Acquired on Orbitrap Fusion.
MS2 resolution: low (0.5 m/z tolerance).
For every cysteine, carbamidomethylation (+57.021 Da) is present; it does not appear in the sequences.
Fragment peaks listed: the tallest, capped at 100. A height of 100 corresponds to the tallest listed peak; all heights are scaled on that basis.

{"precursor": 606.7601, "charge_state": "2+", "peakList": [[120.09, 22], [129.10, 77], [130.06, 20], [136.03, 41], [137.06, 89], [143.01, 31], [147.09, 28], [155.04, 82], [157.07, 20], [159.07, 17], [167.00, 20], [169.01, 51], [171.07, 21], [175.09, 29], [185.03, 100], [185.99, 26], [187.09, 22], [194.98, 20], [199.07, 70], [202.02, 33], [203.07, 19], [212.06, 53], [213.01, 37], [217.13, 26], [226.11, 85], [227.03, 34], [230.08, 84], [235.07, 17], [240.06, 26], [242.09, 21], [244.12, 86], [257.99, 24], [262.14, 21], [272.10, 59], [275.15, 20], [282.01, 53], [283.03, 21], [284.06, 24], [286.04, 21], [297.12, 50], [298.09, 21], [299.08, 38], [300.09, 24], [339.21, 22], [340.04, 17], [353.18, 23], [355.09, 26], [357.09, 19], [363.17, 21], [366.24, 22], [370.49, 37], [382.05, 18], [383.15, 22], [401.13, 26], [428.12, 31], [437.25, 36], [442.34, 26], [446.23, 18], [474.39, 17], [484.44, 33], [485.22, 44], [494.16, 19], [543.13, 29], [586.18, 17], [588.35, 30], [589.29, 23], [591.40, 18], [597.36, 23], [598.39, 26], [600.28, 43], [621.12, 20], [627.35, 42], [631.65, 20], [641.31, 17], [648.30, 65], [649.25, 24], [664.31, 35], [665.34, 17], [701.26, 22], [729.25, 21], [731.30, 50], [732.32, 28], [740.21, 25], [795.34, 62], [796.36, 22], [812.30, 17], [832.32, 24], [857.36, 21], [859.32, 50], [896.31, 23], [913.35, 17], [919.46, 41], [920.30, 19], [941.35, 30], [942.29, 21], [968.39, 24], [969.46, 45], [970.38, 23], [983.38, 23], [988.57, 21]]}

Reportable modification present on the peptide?
Yes: oxidation on M5 and a heavy SILAC label on K11.

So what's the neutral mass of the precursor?
1211.506 Da; that is (m/z − 1.00728) times 2.

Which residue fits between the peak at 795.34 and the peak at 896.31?
The residue mass of threonine (T) is 101.05, which matches the gap of 100.97.

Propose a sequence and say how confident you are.
DNSTM[+15.9949]GYMAAK[+8.0142]
How sure: fairly confident
Also possible: DNSTMGYM[+15.9949]AAK[+8.0142] (doubtful)

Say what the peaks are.
y1-18 = 137.06; y2 = 226.11; b2 = 230.08; y1 = 155.04; y6 = 648.30; y7 = 795.34; b2-18 = 212.06; y3 = 297.12; Y immonium = 136.03; b3-18 = 299.08; a2 = 202.02; y4 = 428.12; b4-17 = 401.13; y6 iso1 = 649.25; y8 = 896.31; y9 = 983.38; y7 iso1 = 796.36; y5 = 591.40

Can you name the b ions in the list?
b2.

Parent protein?
Heat shock protein HSP 90-alpha (HSP90AA1, P07900), residues 621 to 631.